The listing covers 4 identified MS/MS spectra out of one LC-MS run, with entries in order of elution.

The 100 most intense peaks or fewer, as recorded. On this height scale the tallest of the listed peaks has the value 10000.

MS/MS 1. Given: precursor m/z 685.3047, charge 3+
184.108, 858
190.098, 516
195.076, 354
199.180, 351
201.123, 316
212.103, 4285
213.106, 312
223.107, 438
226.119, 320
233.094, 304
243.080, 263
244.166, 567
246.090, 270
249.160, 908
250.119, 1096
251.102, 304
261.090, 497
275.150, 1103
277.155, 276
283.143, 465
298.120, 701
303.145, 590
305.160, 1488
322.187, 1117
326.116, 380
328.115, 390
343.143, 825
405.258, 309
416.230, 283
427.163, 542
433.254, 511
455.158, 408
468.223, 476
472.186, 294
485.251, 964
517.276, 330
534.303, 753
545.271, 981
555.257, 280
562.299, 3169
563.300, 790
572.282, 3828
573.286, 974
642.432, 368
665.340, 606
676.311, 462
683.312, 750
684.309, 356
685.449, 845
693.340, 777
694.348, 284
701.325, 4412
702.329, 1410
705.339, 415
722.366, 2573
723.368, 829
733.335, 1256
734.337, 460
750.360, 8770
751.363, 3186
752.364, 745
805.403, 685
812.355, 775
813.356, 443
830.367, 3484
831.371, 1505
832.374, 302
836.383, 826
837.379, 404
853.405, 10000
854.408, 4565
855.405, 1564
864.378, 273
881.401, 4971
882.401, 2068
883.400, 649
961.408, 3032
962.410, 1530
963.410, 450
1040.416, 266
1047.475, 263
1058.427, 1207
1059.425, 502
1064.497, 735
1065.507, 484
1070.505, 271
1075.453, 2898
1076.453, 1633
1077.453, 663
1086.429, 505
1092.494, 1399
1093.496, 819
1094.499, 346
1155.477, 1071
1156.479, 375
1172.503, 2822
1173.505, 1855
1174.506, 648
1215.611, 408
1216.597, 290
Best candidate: RYLEMGMPNMEESYFR picked at isotope +1 (confident, 99%)
Molecular formula: C89H133N23O27S3
Monoisotopic mass: 2051.8903 Da
Explained intensity: 89%
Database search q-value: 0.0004
What each peak is: 184.108: int. PN-CO, 212.103: int. PN, 213.106: int. PN isotope, 223.107: int. SY-CO, 233.094: int. EM-CO, 243.080: int. EM-H2O, 246.090: int. NM, 249.160: int. YL-CO, 251.102: int. SY, 261.090: int. EM, 277.155: int. YL, 303.145: b2-NH3, 305.160: y2-NH3, 322.187: y2, 343.143: int. MPN, 405.258: a3, 416.230: b3-NH3, 433.254: b3, 468.223: y3-NH3, 472.186: int. PNME, 485.251: y3, 534.303: a4, 545.271: b4-NH3, 555.257: y4-NH3, 562.299: b4, 563.300: b4 isotope, 572.282: y4, 573.286: y4 isotope, 665.340: a5, 676.311: b5-NH3, 683.312: y5-H2O, 693.340: b5, 694.348: b5 isotope, 701.325: y5, 702.329: y5 isotope, 722.366: a6, 723.368: a6 isotope, 733.335: b6-NH3, 734.337: b6-NH3 isotope, 750.360: b6, 751.363: b6 isotope, 752.364: b6 2nd isotope, 812.355: y6-H2O, 813.356: y6-H2O isotope, 830.367: y6, 831.371: y6 isotope, 832.374: y6 2nd isotope, 853.405: a7, 854.408: a7 isotope, 855.405: a7 2nd isotope, 864.378: b7-NH3, 881.401: b7, 882.401: b7 isotope, 883.400: b7 2nd isotope, 961.408: y7, 962.410: y7 isotope, 963.410: y7 2nd isotope, 1058.427: y8-NH3, 1059.425: y8-NH3 isotope, 1064.497: a9, 1065.507: a9 isotope, 1075.453: y8, 1076.453: y8 isotope, 1077.453: y8 2nd isotope, 1092.494: b9, 1093.496: b9 isotope, 1094.499: b9 2nd isotope, 1155.477: y9-NH3, 1156.479: y9-NH3 isotope, 1172.503: y9, 1173.505: y9 isotope, 1174.506: y9 2nd isotope

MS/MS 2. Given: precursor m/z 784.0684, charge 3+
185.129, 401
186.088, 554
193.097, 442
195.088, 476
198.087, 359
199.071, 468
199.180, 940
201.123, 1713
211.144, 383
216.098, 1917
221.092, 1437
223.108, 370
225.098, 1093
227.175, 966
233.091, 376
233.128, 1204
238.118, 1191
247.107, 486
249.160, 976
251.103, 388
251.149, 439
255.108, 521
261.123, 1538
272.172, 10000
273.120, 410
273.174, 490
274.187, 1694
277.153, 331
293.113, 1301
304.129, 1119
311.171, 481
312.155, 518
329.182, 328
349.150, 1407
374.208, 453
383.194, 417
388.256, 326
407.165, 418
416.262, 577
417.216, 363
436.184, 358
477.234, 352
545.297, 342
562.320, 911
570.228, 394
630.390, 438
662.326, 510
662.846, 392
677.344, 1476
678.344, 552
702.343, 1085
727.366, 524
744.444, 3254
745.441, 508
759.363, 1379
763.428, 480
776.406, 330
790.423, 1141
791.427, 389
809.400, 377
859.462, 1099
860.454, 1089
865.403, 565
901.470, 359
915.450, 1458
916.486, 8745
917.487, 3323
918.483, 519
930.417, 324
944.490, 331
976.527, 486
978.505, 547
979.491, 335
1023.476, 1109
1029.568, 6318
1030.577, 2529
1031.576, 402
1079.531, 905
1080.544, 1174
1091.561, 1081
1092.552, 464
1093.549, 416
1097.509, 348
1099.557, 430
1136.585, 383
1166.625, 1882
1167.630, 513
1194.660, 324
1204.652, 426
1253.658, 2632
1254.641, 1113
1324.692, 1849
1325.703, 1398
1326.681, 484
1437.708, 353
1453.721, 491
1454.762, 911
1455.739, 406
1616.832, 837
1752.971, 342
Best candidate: YGQSLALYEASHLGDNTLAAVR picked at isotope +1 (confident, 99%)
Molecular formula: C103H161N29O34
Monoisotopic mass: 2348.1761 Da
Explained intensity: 44%
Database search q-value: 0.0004
What each peak is: 193.097: a2, 221.092: b2, 255.108: int. GQS-H2O, 273.120: int. GQS, 274.187: y2, 311.171: int. QSL-H2O, 329.182: int. QSL, 349.150: b3, 416.262: y4, 436.184: b4, 477.234: int. ALYE, 630.390: y6, 662.846: y13++, 727.366: y14++, 744.444: y7, 745.441: y7 isotope, 859.462: y8, 916.486: y9, 917.487: y9 isotope, 918.483: y9 2nd isotope, 1029.568: y10, 1030.577: y10 isotope, 1031.576: y10 2nd isotope, 1079.531: b21-NH3++, 1166.625: y11, 1167.630: y11 isotope, 1253.658: y12, 1324.692: y13, 1325.703: y13 isotope, 1453.721: y14

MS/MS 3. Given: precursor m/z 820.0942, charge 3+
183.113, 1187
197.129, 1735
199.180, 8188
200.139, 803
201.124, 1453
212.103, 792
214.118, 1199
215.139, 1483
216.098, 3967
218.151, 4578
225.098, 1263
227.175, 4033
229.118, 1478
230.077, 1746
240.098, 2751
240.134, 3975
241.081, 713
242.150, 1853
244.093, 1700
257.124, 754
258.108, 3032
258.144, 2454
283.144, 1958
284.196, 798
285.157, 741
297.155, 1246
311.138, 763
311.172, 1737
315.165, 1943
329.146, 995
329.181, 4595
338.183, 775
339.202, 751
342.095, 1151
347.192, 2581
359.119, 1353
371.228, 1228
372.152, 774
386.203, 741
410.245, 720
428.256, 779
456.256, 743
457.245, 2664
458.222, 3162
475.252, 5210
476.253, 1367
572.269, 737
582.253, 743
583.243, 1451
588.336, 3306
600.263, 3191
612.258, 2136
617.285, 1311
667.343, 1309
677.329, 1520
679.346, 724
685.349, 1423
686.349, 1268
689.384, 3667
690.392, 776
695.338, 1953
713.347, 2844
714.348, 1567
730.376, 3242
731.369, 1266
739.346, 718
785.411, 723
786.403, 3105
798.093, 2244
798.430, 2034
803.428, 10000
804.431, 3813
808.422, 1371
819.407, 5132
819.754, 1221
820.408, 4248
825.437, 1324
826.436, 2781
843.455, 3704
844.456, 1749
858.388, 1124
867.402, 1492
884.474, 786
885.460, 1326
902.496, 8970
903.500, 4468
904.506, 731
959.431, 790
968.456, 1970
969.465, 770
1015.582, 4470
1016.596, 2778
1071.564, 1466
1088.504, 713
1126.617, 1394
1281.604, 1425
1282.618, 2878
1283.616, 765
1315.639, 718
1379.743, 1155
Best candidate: LLGSSTGNILDN[+0.9840]EQLVNTLQEAK (probable, 90%)
Molecular formula: C104H176N28O40
Monoisotopic mass: 2457.2599 Da
Explained intensity: 67%
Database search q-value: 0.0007
What each peak is: 197.129: int. TL-H2O, 199.180: a2, 200.139: y2-H2O, 201.124: y2-NH3, 214.118: int. VN, 215.139: int. TL, 216.098: int. NT, 218.151: y2, 227.175: b2, 229.118: int. LD, 240.098: int. EQ-H2O, 240.134: int. LGS-H2O, 242.150: int. QL, 258.108: int. EQ, 258.144: int. LGS, 284.196: b3, 285.157: int. GNI, 297.155: int. VNT-H2O, 311.138: int. QEA-H2O, 315.165: int. VNT, 329.146: int. QEA, 329.181: y3-H2O, 347.192: y3, 371.228: b4, 386.203: int. TGNI, 457.245: y4-H2O, 458.222: y4-NH3, 475.252: y4, 476.253: y4 isotope, 588.336: y5, 685.349: y12-H2O++, 689.384: y6, 690.392: y6 isotope, 713.347: b8-NH3, 714.348: b8-NH3 isotope, 730.376: b8, 785.411: y7-H2O, 786.403: y7-NH3, 803.428: y7, 804.431: y7 isotope, 808.422: y14++, 825.437: b9-H2O, 826.436: b9-NH3, 843.455: b9, 844.456: b9 isotope, 884.474: y8-H2O, 885.460: y8-NH3, 902.496: y8, 903.500: y8 isotope, 904.506: y8 2nd isotope, 1015.582: y9, 1071.564: b11, 1126.617: y10-NH3, 1315.639: b13

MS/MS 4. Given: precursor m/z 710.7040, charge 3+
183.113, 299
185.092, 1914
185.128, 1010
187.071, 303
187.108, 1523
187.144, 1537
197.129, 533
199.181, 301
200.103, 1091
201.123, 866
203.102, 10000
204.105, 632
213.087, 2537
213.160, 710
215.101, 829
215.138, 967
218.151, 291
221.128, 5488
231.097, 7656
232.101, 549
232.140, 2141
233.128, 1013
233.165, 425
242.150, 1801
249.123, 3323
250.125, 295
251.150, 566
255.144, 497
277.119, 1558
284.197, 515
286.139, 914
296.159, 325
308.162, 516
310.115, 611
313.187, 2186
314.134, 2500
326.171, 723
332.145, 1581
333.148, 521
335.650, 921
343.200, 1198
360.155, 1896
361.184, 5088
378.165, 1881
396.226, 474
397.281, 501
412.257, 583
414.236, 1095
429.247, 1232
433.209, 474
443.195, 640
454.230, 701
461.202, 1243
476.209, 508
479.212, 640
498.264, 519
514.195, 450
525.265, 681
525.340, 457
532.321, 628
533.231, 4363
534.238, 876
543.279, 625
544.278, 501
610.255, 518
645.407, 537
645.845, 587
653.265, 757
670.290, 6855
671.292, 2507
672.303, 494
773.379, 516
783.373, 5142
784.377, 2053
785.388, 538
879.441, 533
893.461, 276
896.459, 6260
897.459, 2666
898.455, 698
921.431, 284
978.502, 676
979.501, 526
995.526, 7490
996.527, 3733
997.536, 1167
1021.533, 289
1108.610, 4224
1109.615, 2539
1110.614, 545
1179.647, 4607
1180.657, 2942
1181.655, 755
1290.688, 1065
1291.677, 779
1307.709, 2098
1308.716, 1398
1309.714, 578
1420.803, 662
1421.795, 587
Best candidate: TETFETLQAIVLLHGDEGR picked at isotope +1 (confident, 99%)
Molecular formula: C93H149N25O32
Monoisotopic mass: 2128.0800 Da
Explained intensity: 84%
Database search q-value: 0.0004
What each peak is: 185.128: int. AI, 187.071: int. EG, 187.144: int. TL-CO, 197.129: int. TL-H2O, 200.103: int. QA, 203.102: a2, 204.105: a2 isotope, 213.087: b2-H2O, 213.160: int. IV, 215.138: int. TL, 221.128: int. TF-CO, 231.097: b2, 232.101: b2 isotope, 232.140: y2, 242.150: int. LQ, 249.123: int. TF, 250.125: int. TF isotope, 251.150: int. LH, 277.119: int. FE, 284.197: int. AIV, 310.115: int. HGD, 313.187: int. LQA, 314.134: b3-H2O, 332.145: b3, 333.148: b3 isotope, 335.650: y6++, 360.155: int. ETF-H2O, 361.184: y3, 378.165: int. ETF, 397.281: int. AIVL, 412.257: int. QAIV, 414.236: int. TLQA, 461.202: b4-H2O, 476.209: y4, 479.212: b4, 498.264: y9++, 533.231: y5, 534.238: y5 isotope, 645.845: y12-NH3++, 653.265: y6-NH3, 670.290: y6, 671.292: y6 isotope, 783.373: y7, 784.377: y7 isotope, 896.459: y8, 897.459: y8 isotope, 898.455: y8 2nd isotope, 978.502: y9-NH3, 979.501: y9-NH3 isotope, 995.526: y9, 996.527: y9 isotope, 997.536: y9 2nd isotope, 1108.610: y10, 1109.615: y10 isotope, 1110.614: y10 2nd isotope, 1179.647: y11, 1180.657: y11 isotope, 1181.655: y11 2nd isotope, 1290.688: y12-NH3, 1307.709: y12, 1308.716: y12 isotope, 1309.714: y12 2nd isotope

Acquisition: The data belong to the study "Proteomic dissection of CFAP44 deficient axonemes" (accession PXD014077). The sample under study is from Leishmania mexicana MHOM/GT/2001/U1103. Recorded for this sample: strain: MHOM/GT/2001/U1103 Cas9 T7; material: flagellar skeletons (axonemes) of promastigotes; genotype: parental (Cas9 T7); extract: detergent- and salt-insoluble flagellar skeleton fraction. Digestion of the proteins employed trypsin. Note that the data were acquired on Q Exactive with HCD fragmentation.